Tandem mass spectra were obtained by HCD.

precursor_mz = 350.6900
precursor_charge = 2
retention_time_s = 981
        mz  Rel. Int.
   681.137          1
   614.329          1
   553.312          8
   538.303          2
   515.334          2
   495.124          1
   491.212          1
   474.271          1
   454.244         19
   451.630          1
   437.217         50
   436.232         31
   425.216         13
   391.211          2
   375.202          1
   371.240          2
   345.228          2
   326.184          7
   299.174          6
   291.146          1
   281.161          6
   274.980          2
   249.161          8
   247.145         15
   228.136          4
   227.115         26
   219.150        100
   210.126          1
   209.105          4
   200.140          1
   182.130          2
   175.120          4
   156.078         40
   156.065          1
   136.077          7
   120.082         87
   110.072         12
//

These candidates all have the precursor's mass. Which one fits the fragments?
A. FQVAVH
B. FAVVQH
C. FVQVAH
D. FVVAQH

FVQVAH, listed as C. Matched b and y ions stand at 4 for A, 2 for B, 8 for C and 4 for D.

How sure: highly likely, 90%
Peak labels: H immonium = 110.072, F immonium = 120.082, y1 = 156.078, int. VQ-CO = 200.140, y2-H2O = 209.105, a2 = 219.150, y2 = 227.115, int. VQ = 228.136, b2 = 247.145, int. QVA = 299.174, y3 = 326.184, b3 = 375.202, y4-H2O = 436.232, y4-NH3 = 437.217, y4 = 454.244, b4 = 474.271, y5 = 553.312